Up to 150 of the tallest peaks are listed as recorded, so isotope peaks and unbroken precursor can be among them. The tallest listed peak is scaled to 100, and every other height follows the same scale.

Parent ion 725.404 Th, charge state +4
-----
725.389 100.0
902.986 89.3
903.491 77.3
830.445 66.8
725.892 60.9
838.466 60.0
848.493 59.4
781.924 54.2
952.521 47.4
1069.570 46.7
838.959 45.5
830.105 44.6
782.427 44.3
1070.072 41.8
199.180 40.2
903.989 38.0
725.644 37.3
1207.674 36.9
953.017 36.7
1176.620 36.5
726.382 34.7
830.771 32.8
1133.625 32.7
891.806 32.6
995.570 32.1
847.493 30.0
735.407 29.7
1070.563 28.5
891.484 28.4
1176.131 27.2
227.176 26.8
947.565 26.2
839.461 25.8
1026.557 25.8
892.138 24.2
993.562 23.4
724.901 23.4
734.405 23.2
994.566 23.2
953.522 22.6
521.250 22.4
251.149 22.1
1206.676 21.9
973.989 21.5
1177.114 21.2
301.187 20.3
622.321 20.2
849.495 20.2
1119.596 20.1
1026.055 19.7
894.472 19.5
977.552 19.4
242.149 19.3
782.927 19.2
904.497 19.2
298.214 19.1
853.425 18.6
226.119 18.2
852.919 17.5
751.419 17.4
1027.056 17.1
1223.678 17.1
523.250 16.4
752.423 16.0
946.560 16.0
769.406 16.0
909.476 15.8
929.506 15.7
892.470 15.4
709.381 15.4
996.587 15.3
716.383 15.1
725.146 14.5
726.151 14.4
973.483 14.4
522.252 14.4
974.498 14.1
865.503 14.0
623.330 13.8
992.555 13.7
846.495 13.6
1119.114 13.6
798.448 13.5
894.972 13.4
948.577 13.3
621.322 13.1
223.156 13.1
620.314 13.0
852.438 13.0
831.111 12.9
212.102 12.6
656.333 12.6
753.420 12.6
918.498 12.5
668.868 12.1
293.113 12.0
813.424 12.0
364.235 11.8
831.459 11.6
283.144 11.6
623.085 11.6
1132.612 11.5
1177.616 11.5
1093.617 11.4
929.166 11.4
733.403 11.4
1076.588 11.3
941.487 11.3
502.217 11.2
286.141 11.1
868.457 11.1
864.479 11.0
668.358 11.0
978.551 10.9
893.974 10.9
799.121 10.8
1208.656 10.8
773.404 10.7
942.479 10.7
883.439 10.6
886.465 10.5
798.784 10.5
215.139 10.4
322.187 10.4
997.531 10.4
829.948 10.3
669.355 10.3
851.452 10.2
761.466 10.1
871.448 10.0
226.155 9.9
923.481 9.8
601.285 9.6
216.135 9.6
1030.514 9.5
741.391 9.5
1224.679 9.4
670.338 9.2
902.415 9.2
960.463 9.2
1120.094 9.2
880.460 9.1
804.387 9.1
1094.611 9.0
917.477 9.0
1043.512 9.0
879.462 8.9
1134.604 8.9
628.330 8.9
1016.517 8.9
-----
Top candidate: LLALHNVSFVELLNAYRTNRQEGLK, 0.99
Modified residues: none | Molecular formula: C130H212N38O37 | Theoretical neutral mass: 2897.5876 Da | Matched intensity: 41% | Backbone bonds with an ion: 15 of 24 | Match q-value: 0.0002 | Source protein: Protein PML (Pml, Q60953) | Position in protein: 806-830 | Species: Mus musculus | Residues whose order the peaks leave open: L13-N14, A15-R17, T18-G23, L24-K25
Fragment ions: 199.180 is a2; 223.156 is int LH-CO; 227.176 is b2; 251.149 is int LH; 298.214 is b3; 322.187 is int ALH; 668.358 is y11++; 716.383 is y12-H2O++; 761.466 is b7; 773.404 is y13-NH3++; 781.924 is y13++; 782.427 is y13++ isotope; 782.927 is y13++ 2nd isotope; 829.948 is y14-NH3++; 830.105 is y21+++; 830.445 is y21+++ isotope; 838.466 is y14++; 848.493 is b8; 849.495 is b8 isotope; 880.460 is b23+++; 891.484 is y23+++; 893.974 is y15-H2O++; 894.472 is y15-NH3++; 894.972 is y15-NH3++ isotope; 902.986 is y15++; 903.491 is y15++ isotope; 903.989 is y15++ 2nd isotope; 904.497 is y15++ 3rd isotope; 929.166 is y24+++; 929.506 is y24+++ isotope; 952.521 is y16++; 953.017 is y16++ isotope; 953.522 is y16++ 2nd isotope; 977.552 is b17++; 995.570 is b9; 1026.055 is y17++; 1026.557 is y17++ isotope; 1027.056 is y17++ 2nd isotope; 1069.570 is y18++; 1070.072 is y18++ isotope; 1076.588 is b19-NH3++; 1119.114 is y19++; 1176.131 is y20++; 1223.678 is b11; 1224.679 is b11 isotope
Further peaks fit a co-eluting peptide: SDIGEVILVGGMTR, charge 2, m/z 723.89; its peaks: 502.217 is b5; 521.250 is y5; 601.285 is b6; 620.314 is y6; 733.403 is y7

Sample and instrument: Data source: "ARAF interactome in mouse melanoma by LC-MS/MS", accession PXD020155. Biological source: Mus musculus. Sample details: strain: NRAS-mutated mouse melanoma cells; material: cultured melanoma cells; medium: HAM F-12 with 10% fetal bovine serum; extract: anti-ARAF immunoprecipitation, on-bead tryptic digest. Digestion enzyme: trypsin. Instrument used: Q Exactive HF-X. Fragmentation used: HCD.